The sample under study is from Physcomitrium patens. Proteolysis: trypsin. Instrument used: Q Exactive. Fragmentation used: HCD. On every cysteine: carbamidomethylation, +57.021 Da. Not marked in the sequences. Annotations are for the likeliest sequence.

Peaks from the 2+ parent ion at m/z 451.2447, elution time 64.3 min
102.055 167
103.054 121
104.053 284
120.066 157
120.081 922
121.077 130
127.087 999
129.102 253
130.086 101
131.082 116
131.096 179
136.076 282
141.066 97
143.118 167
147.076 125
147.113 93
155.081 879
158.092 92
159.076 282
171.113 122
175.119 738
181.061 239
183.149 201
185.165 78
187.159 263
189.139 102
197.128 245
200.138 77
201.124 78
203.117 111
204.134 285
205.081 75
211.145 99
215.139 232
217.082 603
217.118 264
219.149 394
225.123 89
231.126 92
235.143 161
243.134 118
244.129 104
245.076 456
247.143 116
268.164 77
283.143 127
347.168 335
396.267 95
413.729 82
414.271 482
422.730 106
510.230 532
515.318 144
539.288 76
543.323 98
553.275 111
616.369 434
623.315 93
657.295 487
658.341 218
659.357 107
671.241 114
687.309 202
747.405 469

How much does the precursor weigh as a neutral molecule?
Neutral mass = 2 × (m/z − 1.00728) = 900.475 Da.

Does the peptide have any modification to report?
No, nothing to report.

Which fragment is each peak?
147.113 -> y1, 204.134 -> y2, 414.271 -> y4, 515.318 -> y5, 616.369 -> y6, 747.405 -> y7, 422.730 -> y8++, 155.081 -> b2, 129.102 -> y1-H2O, 130.086 -> y1-NH3, 413.729 -> y8-H2O++, 127.087 -> a2, 268.164 -> int(PIG), 104.053 -> imm. M

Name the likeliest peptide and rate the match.
GPMTTPIGK (near certain)

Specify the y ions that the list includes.
y1, y2, y4, y5, y6, y7 and y8.

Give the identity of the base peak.
Assignment for m/z 127.087: a2, i.e. the first 2 residues (GP), charge 1+, minus CO.